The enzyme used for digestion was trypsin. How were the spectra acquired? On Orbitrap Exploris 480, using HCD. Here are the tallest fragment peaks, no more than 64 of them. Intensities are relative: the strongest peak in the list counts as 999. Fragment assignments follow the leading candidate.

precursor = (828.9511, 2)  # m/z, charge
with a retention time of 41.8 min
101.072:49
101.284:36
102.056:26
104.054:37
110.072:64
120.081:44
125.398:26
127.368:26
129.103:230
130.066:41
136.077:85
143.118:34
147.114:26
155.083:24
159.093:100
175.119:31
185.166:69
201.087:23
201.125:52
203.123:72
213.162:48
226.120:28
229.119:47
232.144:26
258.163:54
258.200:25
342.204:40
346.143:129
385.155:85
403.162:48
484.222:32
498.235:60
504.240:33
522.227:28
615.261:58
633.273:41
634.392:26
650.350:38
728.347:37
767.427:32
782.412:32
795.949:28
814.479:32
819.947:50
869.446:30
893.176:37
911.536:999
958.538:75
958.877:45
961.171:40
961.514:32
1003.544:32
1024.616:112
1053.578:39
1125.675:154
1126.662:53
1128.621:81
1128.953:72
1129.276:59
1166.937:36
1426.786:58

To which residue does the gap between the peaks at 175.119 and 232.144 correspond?
Subtraction gives 57.025, which matches the residue mass of glycine (G) (57.021).

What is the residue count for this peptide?
15 amino acid residues.

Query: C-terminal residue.
Arginine, R.

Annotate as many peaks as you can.
102.056: immonium E
104.054: immonium M
155.083: int. PG
159.093: immonium W
175.119: y1
185.166: int. VI-28
201.087: int. EA
203.123: a2
213.162: int. VI
232.144: y2
346.143: b3
385.155: int. DWT-18
403.162: int. DWT
615.261: b5-18
633.273: b5
728.347: b6-18
814.479: y8
819.947: p-18^2
911.536: y9
1024.616: y10
1125.675: y11
1426.786: y13

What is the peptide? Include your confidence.
MVDWTIPGEAVILGR, 99%

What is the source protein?
CO-methylating acetyl-CoA synthase (DEACI_1304, A0A8S0WGF2), residues 145 to 159.

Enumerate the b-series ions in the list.
b3 and b5.